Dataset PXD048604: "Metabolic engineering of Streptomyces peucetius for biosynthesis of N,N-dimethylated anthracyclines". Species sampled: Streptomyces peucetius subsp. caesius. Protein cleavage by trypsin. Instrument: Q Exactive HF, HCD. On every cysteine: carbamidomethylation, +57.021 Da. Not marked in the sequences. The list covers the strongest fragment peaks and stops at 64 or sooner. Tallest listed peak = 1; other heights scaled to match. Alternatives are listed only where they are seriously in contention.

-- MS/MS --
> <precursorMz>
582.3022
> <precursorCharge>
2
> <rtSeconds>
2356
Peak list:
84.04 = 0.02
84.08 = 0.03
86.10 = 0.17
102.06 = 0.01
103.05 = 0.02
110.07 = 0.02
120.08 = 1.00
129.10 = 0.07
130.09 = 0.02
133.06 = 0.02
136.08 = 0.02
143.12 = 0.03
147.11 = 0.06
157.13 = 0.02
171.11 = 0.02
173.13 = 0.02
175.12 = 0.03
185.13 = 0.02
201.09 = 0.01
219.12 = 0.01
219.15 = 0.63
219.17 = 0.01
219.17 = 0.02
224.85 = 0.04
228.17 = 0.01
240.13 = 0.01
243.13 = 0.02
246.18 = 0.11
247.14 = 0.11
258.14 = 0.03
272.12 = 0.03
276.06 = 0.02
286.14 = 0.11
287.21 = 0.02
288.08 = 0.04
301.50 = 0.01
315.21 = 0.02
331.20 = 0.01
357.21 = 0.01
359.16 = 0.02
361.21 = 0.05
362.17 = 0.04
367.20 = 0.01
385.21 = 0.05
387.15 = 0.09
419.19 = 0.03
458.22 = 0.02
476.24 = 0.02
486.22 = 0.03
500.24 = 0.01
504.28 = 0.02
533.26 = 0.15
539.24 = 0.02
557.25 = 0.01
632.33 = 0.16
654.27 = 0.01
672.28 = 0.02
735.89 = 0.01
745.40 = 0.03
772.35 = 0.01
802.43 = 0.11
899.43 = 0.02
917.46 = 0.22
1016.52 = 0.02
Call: FVDGIVGDDVK, probability 0.99
PTMs: none
Chemical formula: C52H82N12O18
Matched intensity: 85%
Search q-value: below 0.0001
Order not fixed by the main ion series: none
What each peak is: imm F = 120.08, a2 = 219.15, y9 = 917.46, imm L/I = 86.10, y6 = 632.33, y5 = 533.26, y2 = 246.18, y8 = 802.43, int. DGI = 286.14, b2 = 247.14, int. VGDD = 387.15, y1-H2O = 129.10, y1 = 147.11, y3 = 361.21, int. VDGI = 385.21, b3 = 362.17, int. GDD = 288.08, int. VDG = 272.12, imm K-NH3 = 84.08, y7 = 745.40, b4 = 419.19, int. GI-CO = 143.12, y1-NH3 = 130.09, int. GI = 171.11, y4-H2O = 458.22, y10 = 1016.52, y4 = 476.24, y2-H2O = 228.17